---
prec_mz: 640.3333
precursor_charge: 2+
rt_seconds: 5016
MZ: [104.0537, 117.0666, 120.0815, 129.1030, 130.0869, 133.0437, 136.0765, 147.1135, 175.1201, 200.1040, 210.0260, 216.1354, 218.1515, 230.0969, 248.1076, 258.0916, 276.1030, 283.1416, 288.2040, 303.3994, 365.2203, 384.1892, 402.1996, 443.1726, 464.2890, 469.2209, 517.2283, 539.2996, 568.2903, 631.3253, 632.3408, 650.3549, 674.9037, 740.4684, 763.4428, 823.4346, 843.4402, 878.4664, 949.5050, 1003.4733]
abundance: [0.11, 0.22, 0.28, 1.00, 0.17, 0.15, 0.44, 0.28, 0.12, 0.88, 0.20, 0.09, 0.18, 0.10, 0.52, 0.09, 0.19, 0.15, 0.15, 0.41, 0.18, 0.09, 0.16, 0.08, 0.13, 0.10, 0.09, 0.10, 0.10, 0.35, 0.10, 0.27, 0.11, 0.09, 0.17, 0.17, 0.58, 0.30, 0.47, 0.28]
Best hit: DSKADIGEVFAK - high
Molecular formula: C56H90N14O20
Cleavages seen: 9 of 11
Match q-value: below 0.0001
Measured neutral mass: 1278.652 Da
Interpreted peaks: immonium F (120.0815); y1-H2O (129.1030); y1-NH3 (130.0869); y1 (147.1135); y2 (218.1515); y3 (365.2203); b4-H2O (384.1892); b4 (402.1996); y4 (464.2890); b5 (517.2283); y10²⁺ (539.2996); p-H2O²⁺ (631.3253); y6-H2O (632.3408); y6 (650.3549); y7 (763.4428); y8 (878.4664); y9 (949.5050)

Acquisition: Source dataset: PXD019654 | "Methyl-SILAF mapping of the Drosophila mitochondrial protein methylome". Material from Drosophila melanogaster was analysed. Digestion enzyme: trypsin. Ions fragmented via HCD.